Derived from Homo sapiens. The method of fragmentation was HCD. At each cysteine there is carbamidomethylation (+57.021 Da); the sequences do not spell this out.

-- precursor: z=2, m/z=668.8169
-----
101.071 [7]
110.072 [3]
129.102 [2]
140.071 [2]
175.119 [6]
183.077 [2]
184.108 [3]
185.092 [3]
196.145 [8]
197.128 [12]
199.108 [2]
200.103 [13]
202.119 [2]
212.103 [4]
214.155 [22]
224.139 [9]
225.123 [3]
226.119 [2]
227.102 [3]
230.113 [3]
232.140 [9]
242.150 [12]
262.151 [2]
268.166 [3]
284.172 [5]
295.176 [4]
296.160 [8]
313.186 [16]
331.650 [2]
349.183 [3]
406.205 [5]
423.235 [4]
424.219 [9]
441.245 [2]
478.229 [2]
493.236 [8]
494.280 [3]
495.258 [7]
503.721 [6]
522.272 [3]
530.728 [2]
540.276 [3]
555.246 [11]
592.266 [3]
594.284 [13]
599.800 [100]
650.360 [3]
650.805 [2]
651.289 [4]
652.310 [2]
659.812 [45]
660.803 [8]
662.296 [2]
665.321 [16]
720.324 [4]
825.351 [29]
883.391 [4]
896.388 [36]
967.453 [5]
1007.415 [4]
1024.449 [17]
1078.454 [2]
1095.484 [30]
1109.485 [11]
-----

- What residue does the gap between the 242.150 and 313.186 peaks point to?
  The gap is 71.036, which matches alanine (A), residue mass 71.037.

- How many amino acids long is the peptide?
  A total of 13 residues.

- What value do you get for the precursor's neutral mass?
  Mass (neutral) 1335.619 Da, computed as (m/z − 1.00728) × 2.

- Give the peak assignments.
  y1 +R (175.119); y2 +S (262.151); y3 +S (349.183); y4 +G (406.205); y5 +S (493.236); y6 +T (594.284); y7 +A (665.321); y8 +C (825.351); y9 +A (896.388); y10 +Q (1024.449); y11 +A (1095.484); b2 +QL (242.150); b3 +A (313.186); b4 +Q (441.245); y10-NH3 (1007.415); y10-H2O(2+) (503.721); y11-NH3 (1078.454); b2-H2O (224.139); b2-NH3 (225.123); b3-H2O (295.176); b3-NH3 (296.160); b4-H2O (423.235); b4-NH3 (424.219); b5-NH3 (495.258); a1 (101.071); a2 (214.155); precursor-H2O(2+) (659.812); int. AQ (200.103)

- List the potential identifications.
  {"QLAQACATSGSSR": 0.99}

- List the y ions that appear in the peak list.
  y1, y2, y3, y4, y5, y6, y7, y8, y9, y10 and y11.

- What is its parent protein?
  Protein transport protein Sec16A (SEC16A, O15027), residues 2332 to 2344.

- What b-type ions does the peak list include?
  b2, b3 and b4.

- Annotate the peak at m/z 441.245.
  Ion: b4. m/z: 441.245. Corresponds to the first 4 residues (QLAQ), charge 1+.